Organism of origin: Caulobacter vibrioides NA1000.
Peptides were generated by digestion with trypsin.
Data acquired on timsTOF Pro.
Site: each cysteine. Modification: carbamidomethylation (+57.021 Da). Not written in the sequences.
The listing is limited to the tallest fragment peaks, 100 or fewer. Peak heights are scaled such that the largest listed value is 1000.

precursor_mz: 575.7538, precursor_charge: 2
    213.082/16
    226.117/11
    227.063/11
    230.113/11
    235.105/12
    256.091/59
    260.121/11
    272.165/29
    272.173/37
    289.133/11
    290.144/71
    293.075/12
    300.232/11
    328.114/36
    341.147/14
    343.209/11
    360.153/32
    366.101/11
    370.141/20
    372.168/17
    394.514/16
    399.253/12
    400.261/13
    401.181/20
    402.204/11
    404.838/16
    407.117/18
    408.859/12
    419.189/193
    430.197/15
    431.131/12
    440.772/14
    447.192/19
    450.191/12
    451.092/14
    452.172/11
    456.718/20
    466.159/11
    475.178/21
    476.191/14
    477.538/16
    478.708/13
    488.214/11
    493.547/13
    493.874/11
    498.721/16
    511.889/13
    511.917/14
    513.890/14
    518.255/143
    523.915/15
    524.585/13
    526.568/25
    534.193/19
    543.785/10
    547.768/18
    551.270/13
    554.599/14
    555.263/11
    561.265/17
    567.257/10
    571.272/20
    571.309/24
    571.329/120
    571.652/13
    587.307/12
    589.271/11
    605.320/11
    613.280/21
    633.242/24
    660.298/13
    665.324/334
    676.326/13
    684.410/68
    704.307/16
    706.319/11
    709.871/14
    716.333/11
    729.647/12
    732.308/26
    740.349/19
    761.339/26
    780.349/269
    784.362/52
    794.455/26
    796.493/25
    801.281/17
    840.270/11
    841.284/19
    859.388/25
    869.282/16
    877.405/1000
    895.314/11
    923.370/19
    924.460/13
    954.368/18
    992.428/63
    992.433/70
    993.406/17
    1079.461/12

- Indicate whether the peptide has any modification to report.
  No modification to report.

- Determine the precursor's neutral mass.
  1149.493 Da, where the mass equals 2 times (m/z − 1.00728).

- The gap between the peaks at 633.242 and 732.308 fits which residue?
  The gap amounts to 99.066; the matching residue is valine (V) at residue mass 99.068.

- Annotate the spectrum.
  877.405 -> y7; 665.324 -> y5; 780.349 -> y6; 419.189 -> y3; 518.255 -> y4; 290.144 -> y2; 992.433 -> y8; 256.091 -> b3-H2O; 328.114 -> int(DPD); 360.153 -> int(PDF); 732.308 -> b7; 859.388 -> y7-H2O; 633.242 -> b6; 475.178 -> int(DPDF); 401.181 -> y3-H2O; 430.197 -> y7-H2O++; 1079.461 -> y9; 488.214 -> y8-NH3++

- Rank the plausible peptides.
  1. ASDPDFVEDR (almost certain, 99%)

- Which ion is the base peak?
  m/z 877.405 is due to y7, that is, the last 7 residues (PDFVEDR), charge 1+.

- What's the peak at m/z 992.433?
  mz=992.433; ion=y8; description=the last 8 residues (DPDFVEDR), charge 1+

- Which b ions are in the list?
  b6 and b7.

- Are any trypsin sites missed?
  No missed sites.